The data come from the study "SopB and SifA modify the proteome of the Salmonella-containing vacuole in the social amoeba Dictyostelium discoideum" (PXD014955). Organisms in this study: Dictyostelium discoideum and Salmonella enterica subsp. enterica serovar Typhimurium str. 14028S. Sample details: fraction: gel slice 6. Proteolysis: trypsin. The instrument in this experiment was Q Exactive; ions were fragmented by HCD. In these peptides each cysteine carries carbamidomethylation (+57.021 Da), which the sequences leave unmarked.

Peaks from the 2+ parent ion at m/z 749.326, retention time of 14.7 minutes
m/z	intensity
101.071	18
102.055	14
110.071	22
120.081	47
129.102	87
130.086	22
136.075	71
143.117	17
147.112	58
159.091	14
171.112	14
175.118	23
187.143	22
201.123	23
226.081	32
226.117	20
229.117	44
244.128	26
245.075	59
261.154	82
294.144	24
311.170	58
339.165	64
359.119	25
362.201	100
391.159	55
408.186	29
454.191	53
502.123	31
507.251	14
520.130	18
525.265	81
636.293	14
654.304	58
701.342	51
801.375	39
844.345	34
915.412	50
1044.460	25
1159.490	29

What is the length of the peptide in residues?
Residues: 12.

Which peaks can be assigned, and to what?
y1 +K = 147.112 | y2 +N = 261.154 | y3 +T = 362.201 | y4 +Y = 525.265 | y5 +E = 654.304 | y6 +F = 801.375 | y7 +N = 915.412 | y8 +E = 1044.460 | y9 +D = 1159.490 | b2 +(pyro)-QN = 226.081 | b3 +L = 339.165 | b4 +D = 454.191 | b7 +ENF = 844.345 | y1-H2O = 129.102 | y1-NH3 = 130.086 | y2-NH3 = 244.128 | y4-H2O = 507.251 | y5-H2O = 636.293 | a3 = 311.170 | internal LD-CO = 201.123 | internal LD = 229.117 | internal DE = 245.075 | internal DEN = 359.119 | internal ENF = 391.159 | imm Q = 101.071 | imm E = 102.055 | imm F = 120.081 | imm Y = 136.075

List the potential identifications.
(pyro)-QNLDENFEYTNK - very high

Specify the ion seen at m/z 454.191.
Ion: b4. m/z: 454.191. Corresponds to the first 4 residues (QNLD), charge 1+.

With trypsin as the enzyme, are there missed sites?
Count: 0.

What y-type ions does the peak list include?
y1, y2, y3, y4, y5, y6, y7, y8 and y9.

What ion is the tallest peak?
Assignment for m/z 362.201: y3, i.e. the last 3 residues (TNK), charge 1+.